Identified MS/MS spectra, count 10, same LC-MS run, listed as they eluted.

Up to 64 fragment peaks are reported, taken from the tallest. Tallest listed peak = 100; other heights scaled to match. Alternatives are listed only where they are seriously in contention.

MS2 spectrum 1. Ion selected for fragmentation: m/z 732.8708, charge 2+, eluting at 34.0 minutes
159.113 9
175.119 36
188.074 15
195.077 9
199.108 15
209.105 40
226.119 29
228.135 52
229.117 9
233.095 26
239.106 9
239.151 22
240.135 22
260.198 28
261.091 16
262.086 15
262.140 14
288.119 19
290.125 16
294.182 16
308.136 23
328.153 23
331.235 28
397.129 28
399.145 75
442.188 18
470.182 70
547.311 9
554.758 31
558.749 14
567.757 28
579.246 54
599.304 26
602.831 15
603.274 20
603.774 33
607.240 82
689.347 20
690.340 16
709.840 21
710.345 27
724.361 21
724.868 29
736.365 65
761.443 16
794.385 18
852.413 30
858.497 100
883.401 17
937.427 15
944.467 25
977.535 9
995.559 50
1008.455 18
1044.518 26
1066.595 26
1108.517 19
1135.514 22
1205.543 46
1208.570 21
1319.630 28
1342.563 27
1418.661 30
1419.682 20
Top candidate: TC(cam)HAHPTLSEAIK
Match confidence: very high
Alternative assignments: nothing close
Stretches of unproven order: T1-C2, T7-L8, S9-E10, I12-K13
Fragment ions: {"260.198": "y2", "262.086": "b2", "288.119": "int. SEA", "331.235": "y3", "399.145": "b3", "442.188": "a4", "470.182": "b4", "547.311": "y5", "558.749": "b10-H2O(2+)", "567.757": "b10(2+)", "579.246": "a5", "599.304": "int. PTLSEA", "603.274": "b11(2+)", "607.240": "b5", "724.361": "p-NH3(2+)", "724.868": "p-NH3(2+) M+1", "761.443": "y7", "858.497": "y8", "977.535": "y9-H2O", "995.559": "y9", "1066.595": "y10", "1205.543": "b11"}

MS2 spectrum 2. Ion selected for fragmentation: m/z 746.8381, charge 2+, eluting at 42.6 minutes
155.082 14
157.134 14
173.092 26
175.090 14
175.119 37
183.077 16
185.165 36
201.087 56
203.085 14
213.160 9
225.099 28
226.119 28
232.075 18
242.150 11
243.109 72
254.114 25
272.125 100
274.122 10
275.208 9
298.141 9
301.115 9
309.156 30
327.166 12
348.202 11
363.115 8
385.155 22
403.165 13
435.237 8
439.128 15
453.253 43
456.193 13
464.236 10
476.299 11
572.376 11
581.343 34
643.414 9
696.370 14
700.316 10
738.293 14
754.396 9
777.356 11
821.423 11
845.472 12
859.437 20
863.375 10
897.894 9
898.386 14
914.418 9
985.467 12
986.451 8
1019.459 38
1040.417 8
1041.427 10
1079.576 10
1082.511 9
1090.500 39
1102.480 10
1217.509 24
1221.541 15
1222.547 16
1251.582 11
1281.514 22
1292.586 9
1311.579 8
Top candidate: EAAMAC(cam)YDKPIHS
Match confidence: very high
Alternative assignments: nothing close
Stretches of unproven order: E1-A2, P10-I11, H12-S13
Fragment ions: {"173.092": "a2", "175.090": "int. AM-CO", "183.077": "b2-H2O", "201.087": "b2", "203.085": "int. AM", "225.099": "y2-H2O", "232.075": "int. AC(cam)", "243.109": "y2", "254.114": "b3-H2O", "272.125": "b3", "274.122": "int. AAM", "348.202": "int. PIH", "363.115": "int. MAC(cam)", "385.155": "b4-H2O", "403.165": "b4", "435.237": "y4-H2O", "439.128": "int. C(cam)YD", "453.253": "y4", "456.193": "b5-H2O", "476.299": "int. KPIH", "581.343": "y5", "696.370": "y6", "859.437": "y7", "1019.459": "y8", "1040.417": "b9", "1041.427": "b9 M+1", "1090.500": "y9", "1221.541": "y10", "1222.547": "y10 M+1", "1292.586": "y11"}

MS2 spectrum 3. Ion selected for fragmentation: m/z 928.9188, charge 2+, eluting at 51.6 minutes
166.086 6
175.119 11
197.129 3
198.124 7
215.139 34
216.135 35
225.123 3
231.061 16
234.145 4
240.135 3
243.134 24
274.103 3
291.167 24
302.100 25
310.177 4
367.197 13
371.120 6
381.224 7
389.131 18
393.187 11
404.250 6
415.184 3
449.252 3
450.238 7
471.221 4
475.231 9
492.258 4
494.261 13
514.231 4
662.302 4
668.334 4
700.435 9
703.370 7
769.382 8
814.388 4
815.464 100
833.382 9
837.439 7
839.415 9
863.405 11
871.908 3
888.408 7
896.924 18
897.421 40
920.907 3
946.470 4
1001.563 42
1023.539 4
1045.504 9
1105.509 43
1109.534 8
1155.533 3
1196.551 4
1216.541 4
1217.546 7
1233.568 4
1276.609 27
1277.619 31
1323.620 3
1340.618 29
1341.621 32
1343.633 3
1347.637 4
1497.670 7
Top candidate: DDASKPC(cam)HLTAFM(ox)GYK
Match confidence: very high
Alternative assignments: nothing close
Stretches of unproven order: P6-H8, T10-A11, Y15-K16
Fragment ions: {"231.061": "b2", "274.103": "a3", "302.100": "b3", "310.177": "y2", "367.197": "y3", "371.120": "b4-H2O", "389.131": "b4", "450.238": "y4-CH4SO", "514.231": "y4", "662.302": "y11-NH3(2+)", "769.382": "y13-H2O(2+)", "833.382": "y7", "896.924": "p-CH4SO(2+)", "946.470": "y8", "1196.551": "b11", "1276.609": "y11-CH4SO", "1277.619": "y11-CH4SO M+1", "1340.618": "y11", "1341.621": "y11 M+1"}

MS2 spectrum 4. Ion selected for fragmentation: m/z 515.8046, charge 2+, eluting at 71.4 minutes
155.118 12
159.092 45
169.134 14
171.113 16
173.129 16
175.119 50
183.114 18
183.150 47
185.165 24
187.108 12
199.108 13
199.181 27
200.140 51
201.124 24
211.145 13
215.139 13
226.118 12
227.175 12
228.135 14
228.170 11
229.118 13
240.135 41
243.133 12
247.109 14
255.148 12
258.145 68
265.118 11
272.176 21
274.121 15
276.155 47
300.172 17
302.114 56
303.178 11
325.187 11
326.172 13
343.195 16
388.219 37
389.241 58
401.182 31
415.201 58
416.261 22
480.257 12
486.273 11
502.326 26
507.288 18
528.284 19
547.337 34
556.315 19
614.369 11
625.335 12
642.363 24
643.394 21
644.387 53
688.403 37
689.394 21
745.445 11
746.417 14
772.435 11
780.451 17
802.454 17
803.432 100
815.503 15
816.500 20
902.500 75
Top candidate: KVDWLLEK
Match confidence: very high
Alternative assignments: nothing close
Stretches of unproven order: E7-K8
Fragment ions: {"159.092": "W immonium", "211.145": "b2-NH3", "228.170": "b2", "258.145": "y2-H2O", "276.155": "y2", "325.187": "b3-H2O", "326.172": "b3-NH3", "343.195": "b3", "389.241": "y3", "401.182": "int. VDW", "415.201": "int. DWL", "502.326": "y4", "507.288": "p-NH3(2+)", "528.284": "int. DWLL", "614.369": "a5", "625.335": "b5-NH3", "642.363": "b5", "688.403": "y5", "803.432": "y6", "902.500": "y7"}

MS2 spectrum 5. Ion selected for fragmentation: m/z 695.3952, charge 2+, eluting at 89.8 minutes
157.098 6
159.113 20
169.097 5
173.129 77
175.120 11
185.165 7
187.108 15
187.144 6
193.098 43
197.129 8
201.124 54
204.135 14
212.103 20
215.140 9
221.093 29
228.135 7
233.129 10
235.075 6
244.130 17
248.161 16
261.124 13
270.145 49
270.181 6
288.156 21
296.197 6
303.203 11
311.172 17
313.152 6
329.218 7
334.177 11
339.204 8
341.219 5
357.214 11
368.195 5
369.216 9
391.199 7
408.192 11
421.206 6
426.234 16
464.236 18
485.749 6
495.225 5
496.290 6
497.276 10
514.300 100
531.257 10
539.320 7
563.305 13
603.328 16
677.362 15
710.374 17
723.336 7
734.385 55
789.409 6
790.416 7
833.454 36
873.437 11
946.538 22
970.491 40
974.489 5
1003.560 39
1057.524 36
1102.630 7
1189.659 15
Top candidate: SISVGIVGYPNVGK
Match confidence: very high
Alternative assignments: nothing close
Stretches of unproven order: S1-I2, P10-N11, G13-K14
Fragment ions: {"157.098": "int. VG", "173.129": "a2", "187.108": "y2-NH3", "193.098": "int. GY-CO", "201.124": "b2", "204.135": "y2", "212.103": "int. PN", "221.093": "int. GY", "233.129": "int. YP-CO", "244.130": "int. SVG", "261.124": "int. YP", "270.145": "b3-H2O", "270.181": "int. VGI", "288.156": "b3", "303.203": "y3", "311.172": "int. PNV", "357.214": "int. ISVG", "368.195": "int. PNVG", "369.216": "b4-H2O", "426.234": "b5-H2O", "497.276": "y5-NH3", "514.300": "y5", "539.320": "b6-H2O", "677.362": "y6", "734.385": "y7", "833.454": "y8", "946.538": "y9", "1003.560": "y10", "1102.630": "y11", "1189.659": "y12"}

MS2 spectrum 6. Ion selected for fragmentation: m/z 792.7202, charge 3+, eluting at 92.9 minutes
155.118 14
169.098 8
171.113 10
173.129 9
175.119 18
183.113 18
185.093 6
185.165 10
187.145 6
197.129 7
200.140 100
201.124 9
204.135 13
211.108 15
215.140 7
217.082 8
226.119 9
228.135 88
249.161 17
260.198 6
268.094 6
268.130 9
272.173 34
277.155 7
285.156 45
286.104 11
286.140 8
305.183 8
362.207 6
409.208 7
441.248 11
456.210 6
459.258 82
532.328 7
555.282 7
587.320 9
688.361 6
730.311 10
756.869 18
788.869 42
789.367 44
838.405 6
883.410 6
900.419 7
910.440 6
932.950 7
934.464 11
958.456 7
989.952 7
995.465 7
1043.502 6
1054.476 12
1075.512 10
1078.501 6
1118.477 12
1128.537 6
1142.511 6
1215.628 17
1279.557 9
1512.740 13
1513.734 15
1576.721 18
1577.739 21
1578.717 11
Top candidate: NLGLDTSVPSLHM(ox)C(cam)FTGAPGTGK
Match confidence: very high
Alternative assignments: nothing close
Stretches of unproven order: N1-L2, D5-S7, P9-L11, C14-F15, G17-A18, G22-K23
Fragment ions: {"169.098": "int. AP", "171.113": "int. LG", "173.129": "int. SL-CO", "183.113": "int. SL-H2O", "185.093": "int. PS", "197.129": "int. VP", "200.140": "a2", "201.124": "int. SL", "204.135": "y2", "211.108": "b2-NH3", "217.082": "int. DT", "226.119": "int. GAP", "228.135": "b2", "268.130": "b3-NH3", "285.156": "b3", "286.140": "int. GLD", "305.183": "y3", "362.207": "y4", "441.248": "y5-H2O", "459.258": "y5", "587.320": "y7", "688.361": "y8", "756.869": "y15-CH4SO(2+)", "788.869": "y15(2+)", "789.367": "y15(2+) M+1", "838.405": "y16(2+)", "989.952": "y19(2+)", "995.465": "y10", "1078.501": "b21-NH3(2+)", "1142.511": "y11", "1279.557": "y12", "1512.740": "y15-CH4SO", "1513.734": "y15-CH4SO M+1", "1576.721": "y15"}

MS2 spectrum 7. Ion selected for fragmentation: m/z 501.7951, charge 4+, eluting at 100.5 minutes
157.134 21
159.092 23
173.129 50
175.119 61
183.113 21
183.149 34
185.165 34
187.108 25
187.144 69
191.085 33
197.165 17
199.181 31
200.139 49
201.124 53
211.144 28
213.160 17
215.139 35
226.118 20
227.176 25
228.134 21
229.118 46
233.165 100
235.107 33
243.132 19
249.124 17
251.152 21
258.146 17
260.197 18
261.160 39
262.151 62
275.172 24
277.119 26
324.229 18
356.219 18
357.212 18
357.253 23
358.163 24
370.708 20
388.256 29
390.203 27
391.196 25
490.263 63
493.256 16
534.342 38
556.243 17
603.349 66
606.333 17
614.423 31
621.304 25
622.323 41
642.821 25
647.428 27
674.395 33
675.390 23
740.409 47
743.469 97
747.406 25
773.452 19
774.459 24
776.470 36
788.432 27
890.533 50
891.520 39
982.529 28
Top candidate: KLDDKPLLVEIHLVESR
Match confidence: very high
Alternative assignments: nothing close
Stretches of unproven order: K1-D3, D4-V9, E10-I11
Fragment ions: {"175.119": "y1", "262.151": "y2", "357.212": "b3", "370.708": "y6(2+)", "391.196": "y3", "490.263": "y4", "603.349": "y5", "740.409": "y6", "982.529": "y8"}

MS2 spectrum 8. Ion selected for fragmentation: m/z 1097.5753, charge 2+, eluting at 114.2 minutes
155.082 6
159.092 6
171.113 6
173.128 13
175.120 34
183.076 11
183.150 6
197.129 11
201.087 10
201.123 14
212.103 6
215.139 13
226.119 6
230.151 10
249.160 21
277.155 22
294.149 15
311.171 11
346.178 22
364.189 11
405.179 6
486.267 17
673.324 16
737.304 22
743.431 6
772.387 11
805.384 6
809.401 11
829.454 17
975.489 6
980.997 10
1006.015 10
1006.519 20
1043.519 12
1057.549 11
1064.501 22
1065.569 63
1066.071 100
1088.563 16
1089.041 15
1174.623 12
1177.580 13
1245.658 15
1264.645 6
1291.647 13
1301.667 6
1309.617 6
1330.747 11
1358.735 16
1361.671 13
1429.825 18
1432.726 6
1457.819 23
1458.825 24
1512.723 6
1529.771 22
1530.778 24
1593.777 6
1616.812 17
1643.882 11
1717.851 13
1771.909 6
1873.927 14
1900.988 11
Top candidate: ETVRPVFPFTAIVGQEEM(ox)K
Match confidence: very high
Alternative assignments: nothing close
Stretches of unproven order: E1-R4, P5-V6, P8-T10, G14-E16, M18-K19
Fragment ions: {"230.151": "y2-CH4SO", "294.149": "y2", "346.178": "int. PFT", "405.179": "y3-H2O", "486.267": "b4", "737.304": "y6", "829.454": "b7", "1057.549": "y10-CH4SO", "1088.563": "p-H2O(2+)", "1089.041": "p-NH3(2+)", "1174.623": "b10", "1245.658": "b11", "1301.667": "y12-CH4SO", "1330.747": "a12", "1358.735": "b12", "1457.819": "b13", "1458.825": "b13 M+1", "1512.723": "y13", "1593.777": "y14-H2O", "1771.909": "b16", "1900.988": "b17"}

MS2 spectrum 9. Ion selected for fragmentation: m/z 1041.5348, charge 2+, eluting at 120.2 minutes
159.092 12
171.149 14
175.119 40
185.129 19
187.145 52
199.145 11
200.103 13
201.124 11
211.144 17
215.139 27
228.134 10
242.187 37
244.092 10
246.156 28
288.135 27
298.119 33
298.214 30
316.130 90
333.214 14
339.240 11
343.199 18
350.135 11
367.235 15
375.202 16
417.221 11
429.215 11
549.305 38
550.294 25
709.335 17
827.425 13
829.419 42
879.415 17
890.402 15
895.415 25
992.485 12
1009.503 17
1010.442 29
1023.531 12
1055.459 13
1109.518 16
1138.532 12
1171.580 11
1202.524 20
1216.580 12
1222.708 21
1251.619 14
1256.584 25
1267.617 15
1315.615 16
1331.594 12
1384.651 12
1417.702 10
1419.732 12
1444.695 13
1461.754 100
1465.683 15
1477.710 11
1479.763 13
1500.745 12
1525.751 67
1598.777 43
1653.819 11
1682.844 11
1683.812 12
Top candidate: EWIKPILFTGGFGQM(ox)DAR
Match confidence: high
Alternative assignments: nothing close
Stretches of unproven order: E1-W2, P5-I6, T9-D16
Fragment ions: {"159.092": "W immonium", "175.119": "y1", "246.156": "y2", "288.135": "a2", "298.119": "b2-H2O", "316.130": "b2", "339.240": "int. IKP", "429.215": "b3", "827.425": "y15(2+)", "1055.459": "y10", "1138.532": "y11-CH4SO", "1202.524": "y11", "1251.619": "y12-CH4SO", "1315.615": "y12", "1461.754": "y14-CH4SO", "1525.751": "y14"}

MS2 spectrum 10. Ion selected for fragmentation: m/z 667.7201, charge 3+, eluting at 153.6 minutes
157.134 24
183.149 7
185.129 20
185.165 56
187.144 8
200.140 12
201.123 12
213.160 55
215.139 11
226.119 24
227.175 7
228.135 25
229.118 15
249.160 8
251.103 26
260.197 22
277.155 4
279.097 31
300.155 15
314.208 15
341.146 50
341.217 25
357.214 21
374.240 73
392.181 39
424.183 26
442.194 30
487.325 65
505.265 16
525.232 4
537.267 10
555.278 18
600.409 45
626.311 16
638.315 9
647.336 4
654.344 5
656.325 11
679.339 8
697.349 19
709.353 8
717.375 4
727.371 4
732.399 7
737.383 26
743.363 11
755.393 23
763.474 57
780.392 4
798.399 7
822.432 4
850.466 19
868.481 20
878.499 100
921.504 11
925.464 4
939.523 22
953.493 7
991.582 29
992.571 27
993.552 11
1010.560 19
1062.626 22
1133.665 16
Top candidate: VLTPQDTLAAIDYLINLK
Match confidence: very high
Alternative assignments: nothing close
Stretches of unproven order: V1-L2, P4-D6, L17-K18
Fragment ions: {"157.134": "int. LA-CO", "185.129": "int. LA", "185.165": "a2", "187.144": "int. LT-CO", "200.140": "int. IN-CO", "201.123": "int. ID-CO", "213.160": "b2", "215.139": "int. LT", "226.119": "int. PQ", "227.175": "int. LI", "228.135": "int. IN", "229.118": "int. ID", "249.160": "int. YL-CO", "251.103": "int. DY-CO", "260.197": "y2", "277.155": "int. YL", "279.097": "int. DY", "300.155": "int. AID", "314.208": "b3", "341.146": "int. PQD", "341.217": "int. LIN", "357.214": "y3-NH3", "374.240": "y3", "392.181": "int. IDY", "442.194": "int. TPQD", "487.325": "y4", "505.265": "int. IDYL", "555.278": "int. PQDTL", "600.409": "y5", "626.311": "int. PQDTLA", "654.344": "b6", "737.383": "b7-H2O", "755.393": "b7", "763.474": "y6", "850.466": "b8-H2O", "868.481": "b8", "878.499": "y7", "921.504": "b9-H2O", "939.523": "b9", "991.582": "y8", "1010.560": "b10", "1062.626": "y9", "1133.665": "y10"}

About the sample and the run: enzyme=trypsin. Instrument | Q Exactive.